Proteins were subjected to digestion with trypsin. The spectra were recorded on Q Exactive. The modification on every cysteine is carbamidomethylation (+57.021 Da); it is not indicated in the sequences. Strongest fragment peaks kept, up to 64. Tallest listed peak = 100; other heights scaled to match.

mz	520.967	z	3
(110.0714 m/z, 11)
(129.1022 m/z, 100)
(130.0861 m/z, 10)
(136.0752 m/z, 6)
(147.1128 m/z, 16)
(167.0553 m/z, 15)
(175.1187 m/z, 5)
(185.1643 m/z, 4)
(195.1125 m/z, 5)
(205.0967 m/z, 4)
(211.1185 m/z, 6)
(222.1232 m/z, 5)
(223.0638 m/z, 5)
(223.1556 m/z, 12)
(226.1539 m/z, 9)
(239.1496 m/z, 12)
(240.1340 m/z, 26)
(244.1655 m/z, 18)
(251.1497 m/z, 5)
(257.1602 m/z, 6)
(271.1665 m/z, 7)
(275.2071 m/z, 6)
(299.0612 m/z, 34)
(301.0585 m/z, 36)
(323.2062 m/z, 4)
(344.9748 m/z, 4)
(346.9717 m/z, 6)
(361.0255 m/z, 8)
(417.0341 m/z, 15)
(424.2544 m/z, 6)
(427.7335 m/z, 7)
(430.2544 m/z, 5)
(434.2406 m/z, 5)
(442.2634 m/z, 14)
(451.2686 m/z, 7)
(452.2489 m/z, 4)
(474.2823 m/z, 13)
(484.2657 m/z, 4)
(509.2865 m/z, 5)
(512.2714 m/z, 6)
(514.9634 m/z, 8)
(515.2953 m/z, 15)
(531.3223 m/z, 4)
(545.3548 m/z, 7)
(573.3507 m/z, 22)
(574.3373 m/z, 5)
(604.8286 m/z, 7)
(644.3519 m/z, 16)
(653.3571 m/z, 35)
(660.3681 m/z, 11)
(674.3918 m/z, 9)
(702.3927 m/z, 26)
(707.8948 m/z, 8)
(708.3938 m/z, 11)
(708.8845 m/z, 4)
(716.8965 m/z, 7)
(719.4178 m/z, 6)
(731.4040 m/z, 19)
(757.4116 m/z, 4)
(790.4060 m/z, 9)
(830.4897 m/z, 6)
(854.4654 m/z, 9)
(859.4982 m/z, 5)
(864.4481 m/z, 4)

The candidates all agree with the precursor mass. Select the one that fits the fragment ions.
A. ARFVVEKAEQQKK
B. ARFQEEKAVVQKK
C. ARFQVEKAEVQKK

ARFVVEKAEQQKK, labeled A. Number of matched b and y ions: 13 for A, 3 for B and 3 for C.

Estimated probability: 99%
Interpreted peaks:
y1-H2O	129.1022
b6	702.3927
b5	573.3507
y6	731.4040
y1	147.1128
p-NH3 3+	515.2953
b8-H2O 2+	442.2634
b4	474.2823
y5	660.3681
b12 2+ iso1	708.3938
y1-NH3	130.0861
p-H2O 3+	514.9634
b12 2+	707.8948
b8 2+	451.2686
a5	545.3548
y2	275.2071
b7	830.4897
b2-NH3	211.1185
y7	859.4982
y7 2+	430.2544
y4	531.3223